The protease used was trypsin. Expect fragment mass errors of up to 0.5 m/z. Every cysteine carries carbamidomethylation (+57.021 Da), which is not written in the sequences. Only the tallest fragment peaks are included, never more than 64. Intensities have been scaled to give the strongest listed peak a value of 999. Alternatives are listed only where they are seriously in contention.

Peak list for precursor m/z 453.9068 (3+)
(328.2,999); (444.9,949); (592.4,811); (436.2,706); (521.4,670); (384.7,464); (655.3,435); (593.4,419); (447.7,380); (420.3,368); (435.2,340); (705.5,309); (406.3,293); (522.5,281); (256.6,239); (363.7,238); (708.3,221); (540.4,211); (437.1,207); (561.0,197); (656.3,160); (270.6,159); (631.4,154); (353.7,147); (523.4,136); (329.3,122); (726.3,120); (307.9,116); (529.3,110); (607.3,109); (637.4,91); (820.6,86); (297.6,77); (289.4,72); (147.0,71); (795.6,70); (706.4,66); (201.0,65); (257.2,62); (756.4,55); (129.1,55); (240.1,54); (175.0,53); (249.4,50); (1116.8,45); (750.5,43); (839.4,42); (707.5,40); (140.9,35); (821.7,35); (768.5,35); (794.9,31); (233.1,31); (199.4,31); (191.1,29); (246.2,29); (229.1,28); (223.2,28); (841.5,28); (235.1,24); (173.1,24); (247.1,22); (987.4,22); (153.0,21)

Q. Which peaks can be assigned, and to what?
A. [(328.2, "b5 2+"), (592.4, "y5"), (521.4, "y4"), (384.7, "b6 2+"), (655.3, "b5"), (593.4, "y5 M+1"), (420.3, "b7 2+"), (705.5, "y6"), (522.5, "y4 M+1"), (561.0, "y9 2+"), (656.3, "b5 M+1"), (270.6, "b4 2+"), (353.7, "y6 2+"), (607.3, "b10 2+"), (820.6, "y7"), (706.4, "y6 M+1"), (129.1, "y1-H2O"), (240.1, "b2"), (839.4, "b7"), (821.7, "y7 M+1"), (768.5, "b6"), (246.2, "y2"), (229.1, "y2-NH3"), (223.2, "b2-NH3")]

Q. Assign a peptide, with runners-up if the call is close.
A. (-17.03)-QKYHDLAFQVK (99%)

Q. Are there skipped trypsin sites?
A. Yes; the enzyme missed 1, after K2.

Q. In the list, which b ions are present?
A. b2, b4, b5, b6, b7 and b10.

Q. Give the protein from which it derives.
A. Protein capicua homolog (CIC, Q96RK0), residues 1156 to 1166.

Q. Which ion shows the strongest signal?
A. The ion observed at m/z 328.2 is b5 2+. It represents the first 5 residues (QKYHD), charge 2+.